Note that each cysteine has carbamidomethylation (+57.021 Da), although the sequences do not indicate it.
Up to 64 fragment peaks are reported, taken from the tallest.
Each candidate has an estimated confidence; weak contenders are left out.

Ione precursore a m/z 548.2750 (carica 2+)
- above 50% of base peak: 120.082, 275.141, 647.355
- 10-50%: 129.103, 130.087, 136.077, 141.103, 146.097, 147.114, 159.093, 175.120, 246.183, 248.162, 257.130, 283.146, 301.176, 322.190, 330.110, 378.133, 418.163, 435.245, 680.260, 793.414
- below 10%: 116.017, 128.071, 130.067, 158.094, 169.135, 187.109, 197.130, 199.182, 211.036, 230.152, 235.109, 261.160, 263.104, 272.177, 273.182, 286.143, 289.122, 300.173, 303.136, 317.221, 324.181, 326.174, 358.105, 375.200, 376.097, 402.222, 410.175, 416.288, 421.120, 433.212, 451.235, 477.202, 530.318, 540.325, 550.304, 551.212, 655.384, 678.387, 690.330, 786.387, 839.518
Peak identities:
mz,ion
147.114,y1
246.183,y2
317.221,y3
416.288,y4
678.387,y6
793.414,y7
303.136,b2
418.163,b3
680.260,b5
129.103,y1-H2O
130.087,y1-NH3
128.071,a1
275.141,a2
286.143,int. DVA
378.133,int. DFD
410.175,int. FDF
433.212,int. FDVA
477.202,int. DFDV
120.082,imm F
Possible peptides:
  [Delta:H(2)C(2)]-EFDFDVAVK (confidence 0.90)
Mods: an acetaldehyde adduct on the N-terminus
Calculated monoisotopic mass: 1094.5284 Da
Mass error: +6.4 ppm
Explained intensity: 42%
Bond coverage: 6 of 8
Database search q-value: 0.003
Measured neutral mass: 1094.535 Da
Order not shown by the fragments: E1-F2, F4-D5

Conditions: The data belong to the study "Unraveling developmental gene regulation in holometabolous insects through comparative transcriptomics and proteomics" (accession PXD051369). Source species: Bombyx mori. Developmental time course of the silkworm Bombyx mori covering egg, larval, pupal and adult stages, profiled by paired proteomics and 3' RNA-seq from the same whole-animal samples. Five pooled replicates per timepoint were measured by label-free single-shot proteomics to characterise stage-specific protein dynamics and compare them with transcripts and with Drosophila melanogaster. Recorded for this sample: material: whole animal; time: egg, freshly laid (white); stage: egg. Proteins were subjected to digestion with trypsin. MS instrument: Orbitrap Exploris 480 | fragmentation: HCD.